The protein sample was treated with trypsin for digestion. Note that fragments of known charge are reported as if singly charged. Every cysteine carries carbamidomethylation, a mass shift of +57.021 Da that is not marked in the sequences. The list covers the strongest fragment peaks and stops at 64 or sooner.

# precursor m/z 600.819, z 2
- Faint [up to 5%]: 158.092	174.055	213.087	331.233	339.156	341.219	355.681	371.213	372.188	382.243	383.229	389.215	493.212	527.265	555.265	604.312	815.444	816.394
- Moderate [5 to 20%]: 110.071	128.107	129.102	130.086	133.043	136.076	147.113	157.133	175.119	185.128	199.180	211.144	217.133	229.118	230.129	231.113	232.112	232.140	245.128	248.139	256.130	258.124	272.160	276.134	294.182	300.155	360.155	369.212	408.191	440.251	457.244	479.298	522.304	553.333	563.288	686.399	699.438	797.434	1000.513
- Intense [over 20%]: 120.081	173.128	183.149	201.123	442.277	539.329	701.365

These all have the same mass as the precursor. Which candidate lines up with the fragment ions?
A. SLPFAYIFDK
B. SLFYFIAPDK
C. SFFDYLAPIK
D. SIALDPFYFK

The peptide is SIALDPFYFK (D). A count of matched b and y ions gives 3 for A, 4 for B, 1 for C and 9 for D.

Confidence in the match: 0.99
Peak assignments:
y1 147.11
y2 294.18
y3 457.24
y4 604.31
y5 701.37
y6 816.39
y8 1000.51
b2 201.12
b3 272.16
y1-H2O 129.10
y1-NH3 130.09
a2 173.13
ALD internal 300.16
DPF internal 360.16
PFY internal 408.19
immonium F 120.08
immonium Y 136.08